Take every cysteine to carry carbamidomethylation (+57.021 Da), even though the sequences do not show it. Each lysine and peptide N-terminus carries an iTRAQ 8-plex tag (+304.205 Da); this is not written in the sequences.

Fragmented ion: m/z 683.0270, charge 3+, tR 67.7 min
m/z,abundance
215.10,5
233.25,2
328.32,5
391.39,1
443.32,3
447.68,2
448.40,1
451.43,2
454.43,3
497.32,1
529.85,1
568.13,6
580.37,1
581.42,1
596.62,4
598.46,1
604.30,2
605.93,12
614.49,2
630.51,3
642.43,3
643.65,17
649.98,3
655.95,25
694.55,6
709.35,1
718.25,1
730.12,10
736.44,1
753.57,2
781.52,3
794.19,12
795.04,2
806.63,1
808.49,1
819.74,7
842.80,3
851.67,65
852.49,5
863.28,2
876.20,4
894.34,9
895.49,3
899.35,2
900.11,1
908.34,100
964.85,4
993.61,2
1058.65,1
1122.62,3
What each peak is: 781.52 -> b(4); 894.34 -> b(5); 993.61 -> b(6); 1122.62 -> b(7); 630.51 -> b(8)^2+; 694.55 -> b(9)^2+; 730.12 -> b(10)^2+; 794.19 -> b(11)^2+; 851.67 -> b(12)^2+; 908.34 -> b(13)^2+; 964.85 -> b(14)^2+; 215.10 -> y(2)-H2O; 328.32 -> y(3)-H2O; 443.32 -> y(4)-H2O; 642.43 -> y(6)-H2O; 454.43 -> y(8)-H2O^2+; 895.49 -> b(5) M+1
Top hit: SM[+15.9949]ELLVEHQAQDILT 99%
Mods: oxidation on M2; Formula: C81[13C]7H147N22[15N]O30S; Precursor mass error: -0.9 ppm; Bonds covered: 11 of 14; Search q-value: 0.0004; Protein match: 26S proteasome non-ATPase regulatory subunit 13 (Psmd13, B0BN93); Measured neutral mass: 2046.059 Da; Order not shown by the fragments: S1-L4

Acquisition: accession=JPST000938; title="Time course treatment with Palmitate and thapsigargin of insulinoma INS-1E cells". The sample comes from Rattus rattus. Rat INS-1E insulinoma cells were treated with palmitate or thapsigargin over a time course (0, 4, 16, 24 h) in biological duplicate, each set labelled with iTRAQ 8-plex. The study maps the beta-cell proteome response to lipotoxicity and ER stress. The sample: material: INS-1E insulinoma cells; strain: INS-1E. Proteins were digested with trypsin. Mass spectrometer: LTQ Orbitrap Velos. Fragmentation method: CID. MS2 resolution: low (0.5 m/z tolerance).